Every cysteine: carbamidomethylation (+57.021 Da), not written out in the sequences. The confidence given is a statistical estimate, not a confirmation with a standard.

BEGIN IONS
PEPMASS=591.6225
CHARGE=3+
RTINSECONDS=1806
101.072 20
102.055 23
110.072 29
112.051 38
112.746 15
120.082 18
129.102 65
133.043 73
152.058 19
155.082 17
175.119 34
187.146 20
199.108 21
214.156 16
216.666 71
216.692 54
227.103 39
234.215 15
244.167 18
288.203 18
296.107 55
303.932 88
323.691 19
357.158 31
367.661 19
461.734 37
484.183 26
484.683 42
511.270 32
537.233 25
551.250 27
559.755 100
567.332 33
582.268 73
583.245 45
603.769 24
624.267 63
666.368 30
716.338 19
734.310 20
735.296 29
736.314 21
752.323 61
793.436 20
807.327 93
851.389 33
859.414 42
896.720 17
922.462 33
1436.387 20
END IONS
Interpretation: HKTVTPEEVQSTCEK, 90%
Modified residues: only the fixed ones | Matched intensity: 32% | Bond coverage: 5 of 14 | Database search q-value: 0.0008 | Source protein: Lymphocyte antigen 75 (Ly75, Q60767) | Residues: 1266-1280 | Organism: Mus musculus | Precursor neutral mass: 1771.846 Da
Fragment assignments: 101.072 immonium Q; 102.055 immonium E; 110.072 immonium H; 129.102 y1-H2O; 133.043 immonium C(cam); 367.661 y6-H2O++; 461.734 b8++; 511.270 b9++; 537.233 y4; 603.769 y10++; 624.267 y5; 734.310 y6-H2O; 735.296 y6-NH3; 752.323 y6; 851.389 y7; 922.462 b8

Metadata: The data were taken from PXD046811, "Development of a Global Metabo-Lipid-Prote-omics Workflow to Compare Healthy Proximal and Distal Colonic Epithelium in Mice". The specimen is from Mus musculus. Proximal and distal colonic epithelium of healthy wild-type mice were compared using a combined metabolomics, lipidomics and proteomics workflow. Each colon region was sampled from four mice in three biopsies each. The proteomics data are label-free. Sample conditions: genotype: wild type; health: healthy. The protease used was trypsin. Instrument and fragmentation method: Q Exactive HF-X, HCD.